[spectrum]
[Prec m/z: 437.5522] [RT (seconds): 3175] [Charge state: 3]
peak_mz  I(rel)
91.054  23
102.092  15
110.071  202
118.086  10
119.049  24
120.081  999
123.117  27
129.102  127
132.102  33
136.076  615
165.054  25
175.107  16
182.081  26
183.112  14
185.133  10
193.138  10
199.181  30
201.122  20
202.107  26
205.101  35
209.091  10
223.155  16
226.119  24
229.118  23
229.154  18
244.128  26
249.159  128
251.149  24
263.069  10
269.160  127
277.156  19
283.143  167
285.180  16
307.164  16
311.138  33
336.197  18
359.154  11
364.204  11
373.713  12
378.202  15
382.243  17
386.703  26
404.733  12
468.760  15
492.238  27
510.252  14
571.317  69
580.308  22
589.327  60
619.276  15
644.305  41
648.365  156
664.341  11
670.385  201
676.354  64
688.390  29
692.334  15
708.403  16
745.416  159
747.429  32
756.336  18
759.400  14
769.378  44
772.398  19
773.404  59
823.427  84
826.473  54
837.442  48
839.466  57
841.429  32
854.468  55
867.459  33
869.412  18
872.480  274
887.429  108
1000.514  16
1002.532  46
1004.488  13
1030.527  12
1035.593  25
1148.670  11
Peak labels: 132.10 y1, 269.16 y2, 382.24 y3, 644.31 y5, 772.40 y6, 386.70 y6²⁺, 887.43 y7, 1000.51 y8, 311.14 b2, 251.15 y2-H2O, 580.31 y5-CH4SO, 708.40 y6-CH4SO, 823.43 y7-CH4SO, 869.41 y7-H2O, 492.24 y8-NH3²⁺, 283.14 a2, 201.12 ID-CO internal, 229.12 ID internal, 244.13 DK internal, 249.16 YI-CO internal, 263.07 DM[+15.9949] internal, 277.16 YI internal, 359.15 DKD internal, 110.07 H immonium, 120.08 F immonium, 136.08 Y immonium
Ranked matches:
* FYIDKDM[+15.9949]IHI	99%
Chemical formula: C61H91N13O17S
Calculated monoisotopic mass: 1309.6377 Da
Error: -2.2 ppm
Bond coverage: 7 of 9
Protein's organism: Homo sapiens
Precursor neutral mass: 1309.635 Da

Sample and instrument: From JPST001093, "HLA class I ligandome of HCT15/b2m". This sample is of Homo sapiens origin. A protease was not used on the sample before the peptides were measured. The instrument used was Q Exactive.